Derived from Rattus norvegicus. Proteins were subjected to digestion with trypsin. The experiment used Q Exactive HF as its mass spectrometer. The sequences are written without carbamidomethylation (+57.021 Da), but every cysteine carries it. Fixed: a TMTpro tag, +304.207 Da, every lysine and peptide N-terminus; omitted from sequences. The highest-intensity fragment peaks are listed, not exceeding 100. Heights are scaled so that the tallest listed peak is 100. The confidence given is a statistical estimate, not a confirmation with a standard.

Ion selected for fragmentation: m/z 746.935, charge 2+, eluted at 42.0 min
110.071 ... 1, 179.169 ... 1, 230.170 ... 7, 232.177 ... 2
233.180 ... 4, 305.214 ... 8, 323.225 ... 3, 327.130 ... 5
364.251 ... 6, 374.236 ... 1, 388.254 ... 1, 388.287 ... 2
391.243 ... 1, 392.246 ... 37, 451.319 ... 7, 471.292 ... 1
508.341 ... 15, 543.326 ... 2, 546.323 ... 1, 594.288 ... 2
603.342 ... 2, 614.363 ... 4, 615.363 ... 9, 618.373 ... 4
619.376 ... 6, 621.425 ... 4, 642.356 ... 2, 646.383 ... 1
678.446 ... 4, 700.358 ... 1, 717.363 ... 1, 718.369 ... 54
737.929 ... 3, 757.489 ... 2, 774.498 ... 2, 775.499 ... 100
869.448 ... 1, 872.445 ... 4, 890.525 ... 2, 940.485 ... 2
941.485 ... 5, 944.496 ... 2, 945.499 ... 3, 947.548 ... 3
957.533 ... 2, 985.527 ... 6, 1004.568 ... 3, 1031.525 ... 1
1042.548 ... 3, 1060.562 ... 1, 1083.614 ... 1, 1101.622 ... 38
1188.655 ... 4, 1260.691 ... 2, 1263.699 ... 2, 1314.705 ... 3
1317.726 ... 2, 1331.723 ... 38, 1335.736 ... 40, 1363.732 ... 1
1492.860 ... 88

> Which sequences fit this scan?
SPGGDPGLGK
Match probability: 99%

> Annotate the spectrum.
y5 = 775.499; precursor = 1492.860; b5 = 718.369; y9 = 1101.622; b1 = 392.246; y2 = 508.341; cleaved tag = 305.214; y1 = 451.319; a1 = 364.251; b8 = 985.527; PGGD internal = 327.130; b7 = 872.445; y3 = 621.425; y4 = 678.446; precursor-H2O^2+ = 737.929; y8 = 1004.568; b9 = 1042.548; y7 = 947.548; y6 = 890.525; b4 = 603.342; a8 = 957.533; b2-H2O = 471.292; y9-H2O = 1083.614; b3 = 546.323; b5-H2O = 700.358; y5^2+ = 388.254